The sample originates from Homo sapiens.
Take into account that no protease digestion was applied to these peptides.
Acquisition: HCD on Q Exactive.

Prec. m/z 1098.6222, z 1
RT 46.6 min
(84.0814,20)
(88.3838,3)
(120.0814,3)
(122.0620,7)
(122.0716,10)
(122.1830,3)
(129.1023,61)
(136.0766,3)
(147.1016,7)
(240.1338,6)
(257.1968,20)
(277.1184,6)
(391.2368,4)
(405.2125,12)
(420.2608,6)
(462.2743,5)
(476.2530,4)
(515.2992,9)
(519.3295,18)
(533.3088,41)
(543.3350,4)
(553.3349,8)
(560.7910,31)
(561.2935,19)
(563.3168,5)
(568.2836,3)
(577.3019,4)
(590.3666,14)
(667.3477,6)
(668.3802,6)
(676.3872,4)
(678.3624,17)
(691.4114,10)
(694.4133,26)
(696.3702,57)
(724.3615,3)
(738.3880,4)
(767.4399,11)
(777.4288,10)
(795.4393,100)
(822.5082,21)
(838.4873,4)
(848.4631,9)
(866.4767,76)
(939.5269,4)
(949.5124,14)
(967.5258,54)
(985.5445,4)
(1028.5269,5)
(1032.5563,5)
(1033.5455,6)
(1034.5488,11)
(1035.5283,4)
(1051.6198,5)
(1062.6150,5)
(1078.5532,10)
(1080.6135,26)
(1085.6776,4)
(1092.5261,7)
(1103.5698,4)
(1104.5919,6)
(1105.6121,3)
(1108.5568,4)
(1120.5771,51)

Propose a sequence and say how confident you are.
FEKKYVATL (near certain)

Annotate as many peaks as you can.
Imm-K-17 84.0814; Imm-F 120.0814; Imm-Y 136.0766; int. KK 257.1968; b2 277.1184; int. KYV 391.2368; b3 405.2125; int. KKY 420.2608; int. KYVA 462.2743; b4-18 515.2992; int. KKYV 519.3295; b4 533.3088; a5 668.3802; b5-18 678.3624; y6 694.4133; b5 696.3702; a6 767.4399; b6-18 777.4288; b6 795.4393; y7 822.5082; a7 838.4873; b7-18 848.4631; b7 866.4767; a8 939.5269; b8-18 949.5124; b8 967.5258; prec-18 1080.6135

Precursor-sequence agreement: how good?
The error is +2.6 ppm relative to the theoretical m/z of 1098.6194.

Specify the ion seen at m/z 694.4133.
The signal at m/z 694.4133 is annotated y6: the last 6 residues (KYVATL), charge 1+.

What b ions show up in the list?
b2, b3, b4, b5, b6, b7 and b8.

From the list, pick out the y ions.
y6 and y7.